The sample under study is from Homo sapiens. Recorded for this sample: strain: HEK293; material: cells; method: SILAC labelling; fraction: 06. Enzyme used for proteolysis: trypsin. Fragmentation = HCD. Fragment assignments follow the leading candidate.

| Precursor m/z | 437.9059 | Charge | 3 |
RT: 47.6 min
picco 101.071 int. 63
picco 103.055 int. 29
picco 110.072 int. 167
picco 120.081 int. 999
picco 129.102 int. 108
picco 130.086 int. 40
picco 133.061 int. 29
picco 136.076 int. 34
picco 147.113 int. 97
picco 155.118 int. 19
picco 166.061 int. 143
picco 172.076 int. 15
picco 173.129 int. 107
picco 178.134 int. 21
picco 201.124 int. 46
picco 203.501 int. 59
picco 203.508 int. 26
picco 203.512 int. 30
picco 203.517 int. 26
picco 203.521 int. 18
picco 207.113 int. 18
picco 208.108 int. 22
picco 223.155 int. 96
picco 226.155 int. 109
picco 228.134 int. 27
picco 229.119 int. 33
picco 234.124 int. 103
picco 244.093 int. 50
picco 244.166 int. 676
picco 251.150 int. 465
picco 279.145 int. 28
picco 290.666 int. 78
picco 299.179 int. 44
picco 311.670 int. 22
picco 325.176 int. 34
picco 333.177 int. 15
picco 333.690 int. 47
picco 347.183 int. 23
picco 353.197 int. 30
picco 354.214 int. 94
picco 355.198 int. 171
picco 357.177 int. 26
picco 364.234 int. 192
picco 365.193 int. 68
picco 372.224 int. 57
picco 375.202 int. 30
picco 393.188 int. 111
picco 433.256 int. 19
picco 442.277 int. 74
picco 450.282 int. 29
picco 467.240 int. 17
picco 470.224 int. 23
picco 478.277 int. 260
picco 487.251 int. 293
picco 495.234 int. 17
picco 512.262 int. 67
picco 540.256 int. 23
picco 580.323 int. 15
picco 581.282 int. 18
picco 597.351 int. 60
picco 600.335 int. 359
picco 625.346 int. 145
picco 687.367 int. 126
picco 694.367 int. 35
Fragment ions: 147.113: y1 +K, 244.166: y2 +P, 372.224: y3 +Q, 487.251: y4 +D, 600.335: y5 +L, 687.367: y6 +S, 251.150: b2 +IH, 364.234: b3 +I, 478.277: b4 +N, 625.346: b5 +F, 129.102: y1-18, 130.086: y1-17, 226.155: y2-18, 354.214: y3-18, 355.198: y3-17, 470.224: y4-17, 694.367: b6-18, 223.155: a2, 450.282: a4, 597.351: a5, 173.129: internal-SL-28, 201.124: internal-SL, 228.134: internal-IN, 229.119: internal-LD, 244.093: internal-DQ, 357.177: internal-LDQ, 365.193: internal-HIN, 375.202: internal-INF, 512.262: internal-HINF, 101.071: imm. Q, 110.072: imm. H, 120.081: imm. F
Possible peptides:
1. IHINFSLDQPK: 99%
Mods: none; Elemental formula: C60H94N16O17; Monoisotopic mass: 1310.6983 Da; Mass error: -1.8 ppm; Matched intensity: 81%; Protein match: Transcription initiation factor TFIID subunit 2 (TAF2, Q6P1X5); Residues: 146-156; Observed mass: 1310.696 Da; Order taken from the database: I1-H2